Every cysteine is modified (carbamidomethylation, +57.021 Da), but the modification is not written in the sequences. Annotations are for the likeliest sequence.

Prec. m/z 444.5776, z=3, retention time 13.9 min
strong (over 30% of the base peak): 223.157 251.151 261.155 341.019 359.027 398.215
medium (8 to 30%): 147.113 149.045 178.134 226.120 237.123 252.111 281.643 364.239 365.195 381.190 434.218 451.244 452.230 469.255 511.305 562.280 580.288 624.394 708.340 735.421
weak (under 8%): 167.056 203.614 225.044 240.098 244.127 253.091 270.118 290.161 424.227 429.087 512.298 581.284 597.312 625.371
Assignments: [(147.113, "y1"), (261.155, "y2"), (398.215, "y3"), (511.305, "y4"), (624.394, "y5"), (251.151, "b2"), (365.195, "b4"), (452.230, "b5"), (580.288, "b6"), (708.340, "b7"), (244.127, "y2-NH3"), (381.190, "y3-NH3"), (735.421, "y6-NH3"), (290.161, "b3-H2O"), (434.218, "b5-H2O"), (562.280, "b6-H2O"), (281.643, "b6-H2O++"), (223.157, "a2"), (252.111, "HN internal"), (364.239, "LLH internal")]
Suggested sequence: HLGGSQQLLHNK
How sure: near certain
Precursor error: +0.3 ppm; Backbone bonds with an ion: 9 of 11; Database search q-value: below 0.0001; Protein: Semenogelin-1 (SEMG1, P04279); Measured neutral mass: 1330.711 Da; Order not fixed by the main ion series: H1-L2

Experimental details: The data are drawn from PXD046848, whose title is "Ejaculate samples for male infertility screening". Taxonomy: Homo sapiens. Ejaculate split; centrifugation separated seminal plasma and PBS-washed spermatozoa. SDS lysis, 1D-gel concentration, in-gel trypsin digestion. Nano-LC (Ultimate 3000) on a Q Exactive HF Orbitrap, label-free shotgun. Sample conditions: material: whole ejaculate; clinical group: healthy normozoospermic fertile. Digested with trypsin. Tandem mass spectra were obtained on Q Exactive HF.